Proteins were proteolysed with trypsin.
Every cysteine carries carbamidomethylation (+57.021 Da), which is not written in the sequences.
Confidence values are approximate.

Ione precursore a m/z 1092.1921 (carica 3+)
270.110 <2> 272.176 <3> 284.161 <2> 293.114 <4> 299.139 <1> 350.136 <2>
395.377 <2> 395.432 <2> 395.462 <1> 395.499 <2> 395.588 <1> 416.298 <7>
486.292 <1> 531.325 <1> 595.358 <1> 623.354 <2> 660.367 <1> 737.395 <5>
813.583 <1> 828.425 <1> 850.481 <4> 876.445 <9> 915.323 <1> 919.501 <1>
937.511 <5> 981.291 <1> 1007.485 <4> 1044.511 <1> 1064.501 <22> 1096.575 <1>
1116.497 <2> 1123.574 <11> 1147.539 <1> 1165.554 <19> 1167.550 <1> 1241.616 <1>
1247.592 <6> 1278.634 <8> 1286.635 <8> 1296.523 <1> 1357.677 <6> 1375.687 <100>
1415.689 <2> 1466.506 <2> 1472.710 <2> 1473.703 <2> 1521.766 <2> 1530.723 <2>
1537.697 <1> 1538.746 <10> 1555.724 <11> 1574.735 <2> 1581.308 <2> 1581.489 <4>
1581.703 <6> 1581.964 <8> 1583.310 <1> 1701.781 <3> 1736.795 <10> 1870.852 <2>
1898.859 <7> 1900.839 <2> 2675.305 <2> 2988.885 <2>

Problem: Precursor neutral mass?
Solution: The m/z less the proton mass (1.00728), all multiplied by 3, is 3273.554 Da.

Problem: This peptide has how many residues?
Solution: 29 residues.

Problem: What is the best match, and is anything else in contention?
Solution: ISTALHNLSGEYEGTYYPLTGMSEEDRIK
Est. probability: 0.99

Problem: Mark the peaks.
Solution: y12 at 1375.687; y9 at 1064.501; y10 at 1165.554; b11 at 1123.574; b15-H2O at 1555.724; b16 at 1736.795; y13 at 1538.746; y7 at 876.445; b12 at 1286.635; y11 at 1278.634; y3 at 416.298; y12-H2O at 1357.677; b9 at 937.511; b7 at 737.395; b8 at 850.481; y8 at 1007.485; internal-EY at 293.114; b13 at 1415.689; b14 M+1 at 1473.703; b6 at 623.354; internal-GEY at 350.136; b3-H2O at 284.161; b14 at 1472.710; y5 at 660.367; y10-H2O at 1147.539; a6 at 595.358; b5 at 486.292; b9-H2O at 919.501; y4 at 531.325